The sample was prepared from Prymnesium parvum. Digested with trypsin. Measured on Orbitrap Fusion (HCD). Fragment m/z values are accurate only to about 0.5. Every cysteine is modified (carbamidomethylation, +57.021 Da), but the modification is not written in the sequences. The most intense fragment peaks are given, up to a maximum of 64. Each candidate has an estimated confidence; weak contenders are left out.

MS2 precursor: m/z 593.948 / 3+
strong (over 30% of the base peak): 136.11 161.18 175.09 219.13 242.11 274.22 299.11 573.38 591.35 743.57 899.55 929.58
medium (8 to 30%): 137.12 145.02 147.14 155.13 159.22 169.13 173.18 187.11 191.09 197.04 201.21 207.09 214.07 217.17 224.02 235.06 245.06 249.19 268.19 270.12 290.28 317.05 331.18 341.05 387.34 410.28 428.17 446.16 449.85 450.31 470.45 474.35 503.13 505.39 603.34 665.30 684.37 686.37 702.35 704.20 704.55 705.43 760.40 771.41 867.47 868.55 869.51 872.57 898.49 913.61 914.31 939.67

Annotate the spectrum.
y1 +R at 175.09, y5 at 591.35, y6 +I at 704.20, y7 +Y at 867.47, y9²⁺ +AA at 505.39, b2 +PG at 155.13, b3 +D at 270.12, b4 +A at 341.05, b8 at 771.41, y6-H2O at 686.37, a3 at 242.11, Imm-Y at 136.11

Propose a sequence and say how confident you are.
PGDAEETAAAYISSIER
Est. probability: 0.99

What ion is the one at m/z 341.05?
What appears at m/z 341.05 is b4, namely the first 4 residues (PGDA), charge 1+.

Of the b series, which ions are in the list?
b2, b3, b4 and b8.